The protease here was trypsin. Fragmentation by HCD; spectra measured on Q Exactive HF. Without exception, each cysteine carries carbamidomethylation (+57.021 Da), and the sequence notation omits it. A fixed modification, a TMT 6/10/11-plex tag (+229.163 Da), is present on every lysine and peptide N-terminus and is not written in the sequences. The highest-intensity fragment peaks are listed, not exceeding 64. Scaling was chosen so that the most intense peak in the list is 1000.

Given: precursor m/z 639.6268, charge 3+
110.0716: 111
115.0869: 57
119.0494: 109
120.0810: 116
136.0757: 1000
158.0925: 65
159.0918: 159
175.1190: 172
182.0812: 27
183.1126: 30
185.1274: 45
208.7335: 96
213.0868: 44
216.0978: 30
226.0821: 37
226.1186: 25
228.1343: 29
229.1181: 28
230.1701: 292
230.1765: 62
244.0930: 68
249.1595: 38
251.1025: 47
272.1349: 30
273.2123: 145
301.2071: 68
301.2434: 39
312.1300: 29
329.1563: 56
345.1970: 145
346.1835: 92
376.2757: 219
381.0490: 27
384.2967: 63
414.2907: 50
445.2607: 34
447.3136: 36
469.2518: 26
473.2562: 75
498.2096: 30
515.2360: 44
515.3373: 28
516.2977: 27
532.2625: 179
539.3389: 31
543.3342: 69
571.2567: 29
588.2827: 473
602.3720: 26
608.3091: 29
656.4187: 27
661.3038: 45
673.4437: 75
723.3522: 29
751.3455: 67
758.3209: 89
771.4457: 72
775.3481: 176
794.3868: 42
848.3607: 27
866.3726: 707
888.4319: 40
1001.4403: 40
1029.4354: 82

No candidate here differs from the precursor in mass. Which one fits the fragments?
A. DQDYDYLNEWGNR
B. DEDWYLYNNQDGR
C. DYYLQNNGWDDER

A, sequence DQDYDYLNEWGNR.

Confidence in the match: almost certain, 99%
Peak assignments: 136.0757 -> imm(Y); 866.3726 -> b5; 588.2827 -> b3; 230.1701 -> cleaved tag; 532.2625 -> y4; 775.3481 -> y6; 175.1190 -> y1; 159.0918 -> imm(W); 345.1970 -> b1; 346.1835 -> y3; 758.3209 -> y6-NH3; 1029.4354 -> b6; 473.2562 -> b2; 244.0930 -> int(QD); 751.3455 -> b4; 158.0925 -> y1-NH3; 329.1563 -> y3-NH3; 661.3038 -> y5; 515.2360 -> y4-NH3; 1001.4403 -> a6; 888.4319 -> y7; 445.2607 -> a2; 272.1349 -> y2-NH3; 216.0978 -> int(QD-CO); 228.1343 -> int(LN); 723.3522 -> a4; 571.2567 -> b3-NH3; 848.3607 -> b5-H2O